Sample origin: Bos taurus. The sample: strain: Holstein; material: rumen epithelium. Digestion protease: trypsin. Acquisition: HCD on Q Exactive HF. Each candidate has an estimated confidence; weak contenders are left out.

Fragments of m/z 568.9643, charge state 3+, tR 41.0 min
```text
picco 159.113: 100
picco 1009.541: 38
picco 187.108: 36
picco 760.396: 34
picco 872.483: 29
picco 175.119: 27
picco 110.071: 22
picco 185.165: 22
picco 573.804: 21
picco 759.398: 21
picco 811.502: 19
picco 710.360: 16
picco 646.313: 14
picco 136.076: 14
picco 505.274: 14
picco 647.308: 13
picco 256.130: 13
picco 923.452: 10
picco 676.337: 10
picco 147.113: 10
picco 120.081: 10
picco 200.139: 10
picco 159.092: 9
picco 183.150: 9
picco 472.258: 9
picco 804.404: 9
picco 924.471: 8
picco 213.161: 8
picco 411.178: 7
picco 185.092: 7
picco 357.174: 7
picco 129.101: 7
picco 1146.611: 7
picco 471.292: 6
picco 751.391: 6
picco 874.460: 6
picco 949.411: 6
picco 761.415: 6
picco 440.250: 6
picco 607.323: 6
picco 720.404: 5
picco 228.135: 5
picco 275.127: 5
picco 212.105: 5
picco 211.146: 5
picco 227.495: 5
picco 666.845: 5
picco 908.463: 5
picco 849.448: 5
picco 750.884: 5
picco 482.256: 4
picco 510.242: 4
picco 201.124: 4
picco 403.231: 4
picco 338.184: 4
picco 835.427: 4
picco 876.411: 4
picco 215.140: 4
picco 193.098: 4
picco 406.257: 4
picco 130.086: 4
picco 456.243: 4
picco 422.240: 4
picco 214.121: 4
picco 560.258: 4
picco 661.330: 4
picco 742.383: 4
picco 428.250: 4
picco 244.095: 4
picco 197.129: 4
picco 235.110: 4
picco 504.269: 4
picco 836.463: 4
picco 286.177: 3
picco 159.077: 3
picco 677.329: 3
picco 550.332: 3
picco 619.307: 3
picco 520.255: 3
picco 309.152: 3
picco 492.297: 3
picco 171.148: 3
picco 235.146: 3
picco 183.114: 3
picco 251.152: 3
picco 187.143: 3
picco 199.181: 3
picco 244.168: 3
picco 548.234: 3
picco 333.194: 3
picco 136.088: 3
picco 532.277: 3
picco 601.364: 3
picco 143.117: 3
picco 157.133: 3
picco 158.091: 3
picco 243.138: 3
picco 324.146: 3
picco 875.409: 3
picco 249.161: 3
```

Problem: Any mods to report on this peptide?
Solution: No.

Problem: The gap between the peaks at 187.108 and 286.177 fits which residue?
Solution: The observed gap, 99.069, agrees with the residue mass of valine (V), 99.068.

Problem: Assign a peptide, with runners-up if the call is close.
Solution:
  SVVSWHHLINEIDR | 99%

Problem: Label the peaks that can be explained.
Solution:
- H immonium, 110.071
- y1-NH3, 158.091
- W immonium, 159.092
- a2, 159.113
- y1, 175.119
- b2, 187.108
- int(IN-CO), 200.139
- int(IN), 228.135
- int(NE), 244.095
- int(HL), 251.152
- int(HH), 275.127
- b3, 286.177
- int(WH), 324.146
- int(INE), 357.174
- y3, 403.231
- int(SWH), 411.178
- int(VVSW), 472.258
- y8^2, 505.274
- int(VSWH), 510.242
- y4, 532.277
- int(SWHH), 548.234
- y9^2, 573.804
- y5, 646.313
- y10^2, 666.845
- y11^2, 710.360
- y12-H2O^2, 750.884
- y12-H2O^2 M+1, 751.391
- y6, 759.398
- y7, 872.483
- y8, 1009.541

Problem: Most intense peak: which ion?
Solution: m/z 159.113 represents a2, namely the first 2 residues (SV), charge 1+, minus CO.

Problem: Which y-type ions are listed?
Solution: y1, y3, y4, y5, y6, y7, y8, y9, y10 and y11.

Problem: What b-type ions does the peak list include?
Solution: b2 and b3.